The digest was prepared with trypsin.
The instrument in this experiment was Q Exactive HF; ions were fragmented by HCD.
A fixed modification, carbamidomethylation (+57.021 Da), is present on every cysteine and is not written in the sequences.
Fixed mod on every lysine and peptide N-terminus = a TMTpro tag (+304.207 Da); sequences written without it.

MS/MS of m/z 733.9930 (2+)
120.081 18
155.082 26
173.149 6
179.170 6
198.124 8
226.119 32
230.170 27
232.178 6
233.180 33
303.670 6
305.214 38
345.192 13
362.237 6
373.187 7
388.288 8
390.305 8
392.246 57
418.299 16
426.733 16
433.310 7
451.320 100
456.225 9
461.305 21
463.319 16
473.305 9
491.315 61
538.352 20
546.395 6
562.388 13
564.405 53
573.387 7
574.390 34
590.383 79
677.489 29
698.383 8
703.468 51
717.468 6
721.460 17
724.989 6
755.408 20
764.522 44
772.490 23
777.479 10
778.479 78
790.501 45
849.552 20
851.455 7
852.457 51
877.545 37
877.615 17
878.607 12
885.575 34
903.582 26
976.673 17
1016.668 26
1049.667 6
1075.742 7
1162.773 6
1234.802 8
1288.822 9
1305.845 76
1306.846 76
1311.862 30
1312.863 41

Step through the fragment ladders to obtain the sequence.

Precursor m/z 733.9930, charge 2+, neutral mass 1465.971 Da.

y series | from C-terminus | start H2O + H+ (19.018):
y1 451.320: +432.302 = K(+304.21)
y2 564.405: +113.085 = L/I
y3 677.489: +113.084 = L/I
y4 764.522: +87.033 = S
y6 976.673: +212.151 = a gap (could be L/I + V, in either order)
y7 1075.742: +99.069 = V
Delta mass, final y ion to intact peptide (MH+): 391.24 = S with the terminal +304.21

Reading from the N-terminal end, the b series starts at a proton (1.007):
b1 392.246: +391.239 = S with the terminal +304.21
b2 491.315: +99.069 = V
b3 590.383: +99.068 = V
b4 703.468: +113.085 = L/I
b5 790.501: +87.033 = S
b6 903.582: +113.081 = L/I
b7 1016.668: +113.086 = L/I
Mass difference, last b ion to MH+ minus H2O: 432.30 = K(+304.21)

Sequence matched: SVVLSLLK (theoretical mass 1465.973 Da). The masses do not tell L from I, so that choice is not read from the ladders.

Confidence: firm, 99%
What each peak is:
m/z 451.320: y1
m/z 564.405: y2
m/z 677.489: y3
m/z 764.522: y4
m/z 976.673: y6
m/z 1075.742: y7
m/z 392.246: b1
m/z 491.315: b2
m/z 590.383: b3
m/z 703.468: b4
m/z 790.501: b5
m/z 903.582: b6
m/z 1016.668: b7
m/z 433.310: y1-18
m/z 546.395: y2-18
m/z 473.305: b2-18
m/z 772.490: b5-18
m/z 885.575: b6-18
m/z 463.319: a2
m/z 562.388: a3
m/z 724.989: precursor-18^2
m/z 305.214: cleaved tag